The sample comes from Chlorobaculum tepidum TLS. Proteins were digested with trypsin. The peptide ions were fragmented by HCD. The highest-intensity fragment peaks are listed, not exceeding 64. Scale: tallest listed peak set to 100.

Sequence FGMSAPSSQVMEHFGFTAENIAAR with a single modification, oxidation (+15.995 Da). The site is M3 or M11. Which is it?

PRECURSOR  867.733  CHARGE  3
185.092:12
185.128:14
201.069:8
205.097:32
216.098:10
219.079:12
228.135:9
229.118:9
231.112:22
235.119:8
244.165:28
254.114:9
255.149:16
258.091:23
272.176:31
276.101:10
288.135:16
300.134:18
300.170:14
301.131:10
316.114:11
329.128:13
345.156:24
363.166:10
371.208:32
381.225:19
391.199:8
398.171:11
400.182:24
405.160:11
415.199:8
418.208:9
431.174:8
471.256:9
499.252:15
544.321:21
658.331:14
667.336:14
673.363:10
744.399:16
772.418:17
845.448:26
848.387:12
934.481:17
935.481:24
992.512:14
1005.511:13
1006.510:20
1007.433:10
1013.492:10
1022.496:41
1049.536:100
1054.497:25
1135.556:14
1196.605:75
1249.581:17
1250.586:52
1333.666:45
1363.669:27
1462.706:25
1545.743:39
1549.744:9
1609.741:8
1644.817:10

Modification at M11 explains y19(2+) at 1054.497 and y14 at 1609.741; modification at M3 does not. Site assignment: M11 (FGMSAPSSQVM[Oxidation]EHFGFTAENIAAR).

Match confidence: high, 99%
Assigned peaks: 544.321 is y5, 673.363 is y6, 744.399 is y7, 845.448 is y8, 992.512 is y9, 1049.536 is y10, 1196.605 is y11, 1333.666 is y12, 667.336 is y12(2+), 1462.706 is y13, 1609.741 is y14, 1054.497 is y19(2+), 205.097 is b2, 300.170 is y3-17, 658.331 is y12-18(2+), 1545.743 is y14-64, 1644.817 is y15-64, 1022.496 is y19-64(2+), 405.160 is b4-18, 258.091 is int. GMS-18, 276.101 is int. GMS, 400.182 is int. PSSQ, 499.252 is int. PSSQV